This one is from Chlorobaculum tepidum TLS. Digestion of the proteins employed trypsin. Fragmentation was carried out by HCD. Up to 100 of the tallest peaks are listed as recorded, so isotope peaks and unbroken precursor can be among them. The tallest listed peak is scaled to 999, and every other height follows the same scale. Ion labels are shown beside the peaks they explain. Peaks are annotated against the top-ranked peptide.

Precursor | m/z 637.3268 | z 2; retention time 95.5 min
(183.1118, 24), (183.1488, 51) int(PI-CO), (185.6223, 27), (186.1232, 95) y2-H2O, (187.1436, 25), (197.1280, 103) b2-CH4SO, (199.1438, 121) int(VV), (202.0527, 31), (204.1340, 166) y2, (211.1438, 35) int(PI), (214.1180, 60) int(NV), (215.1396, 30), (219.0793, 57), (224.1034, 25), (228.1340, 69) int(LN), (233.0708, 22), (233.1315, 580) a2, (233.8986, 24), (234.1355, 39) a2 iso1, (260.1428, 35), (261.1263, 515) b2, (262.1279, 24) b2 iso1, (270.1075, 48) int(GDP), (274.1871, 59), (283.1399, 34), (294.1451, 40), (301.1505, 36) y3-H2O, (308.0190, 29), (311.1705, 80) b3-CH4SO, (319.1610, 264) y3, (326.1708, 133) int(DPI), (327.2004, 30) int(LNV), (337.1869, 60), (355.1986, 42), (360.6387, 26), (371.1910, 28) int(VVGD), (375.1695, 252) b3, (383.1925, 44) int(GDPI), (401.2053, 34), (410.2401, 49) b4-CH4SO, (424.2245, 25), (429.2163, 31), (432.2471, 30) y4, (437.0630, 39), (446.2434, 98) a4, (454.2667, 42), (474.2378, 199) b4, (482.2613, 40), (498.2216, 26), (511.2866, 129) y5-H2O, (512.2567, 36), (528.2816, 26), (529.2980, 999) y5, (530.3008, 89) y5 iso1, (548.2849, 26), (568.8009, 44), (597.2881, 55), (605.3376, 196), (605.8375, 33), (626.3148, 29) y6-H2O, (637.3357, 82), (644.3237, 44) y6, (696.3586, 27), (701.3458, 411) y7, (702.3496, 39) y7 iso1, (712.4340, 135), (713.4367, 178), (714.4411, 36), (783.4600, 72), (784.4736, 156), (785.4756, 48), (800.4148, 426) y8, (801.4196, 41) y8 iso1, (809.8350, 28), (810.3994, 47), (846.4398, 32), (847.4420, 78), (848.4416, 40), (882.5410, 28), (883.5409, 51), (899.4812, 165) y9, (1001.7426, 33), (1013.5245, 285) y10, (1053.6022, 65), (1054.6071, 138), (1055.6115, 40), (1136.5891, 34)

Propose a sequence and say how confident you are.
* M(+15.99)LNVVGDPIDGK | very high, 99%

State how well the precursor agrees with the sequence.
Theory gives m/z 637.3265; the error is then +0.5 ppm.

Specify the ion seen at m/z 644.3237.
The signal at m/z 644.3237 is annotated y6: the last 6 residues (DPIDGK), charge 1+.

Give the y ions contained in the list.
y2, y3, y4, y5, y6, y7, y8, y9 and y10.

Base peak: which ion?
The ion at m/z 529.2980 is y5, corresponding to the last 5 residues (PIDGK), charge 1+.